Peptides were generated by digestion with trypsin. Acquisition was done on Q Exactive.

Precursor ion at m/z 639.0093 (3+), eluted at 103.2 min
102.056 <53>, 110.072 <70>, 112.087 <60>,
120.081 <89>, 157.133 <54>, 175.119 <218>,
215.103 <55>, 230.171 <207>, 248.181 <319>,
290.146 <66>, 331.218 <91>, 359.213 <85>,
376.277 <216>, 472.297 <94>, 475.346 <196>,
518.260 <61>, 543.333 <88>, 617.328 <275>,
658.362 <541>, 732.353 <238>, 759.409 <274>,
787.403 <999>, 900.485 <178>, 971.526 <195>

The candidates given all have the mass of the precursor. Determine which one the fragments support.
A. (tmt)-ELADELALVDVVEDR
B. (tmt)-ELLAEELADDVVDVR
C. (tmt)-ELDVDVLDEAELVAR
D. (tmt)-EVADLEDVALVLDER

A, (tmt)-ELADELALVDVVEDR.

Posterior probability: 99%
Peak identities: 175.119 -> y1, 290.146 -> y2, 518.260 -> y4, 617.328 -> y5, 732.353 -> y6, 359.213 -> b1, 472.297 -> b2, 543.333 -> b3, 658.362 -> b4, 787.403 -> b5, 900.485 -> b6, 971.526 -> b7, 331.218 -> a1, 759.409 -> a5, 215.103 -> internal VD, 102.056 -> Imm-E, 112.087 -> Imm-R-NH3, 230.171 -> tag ion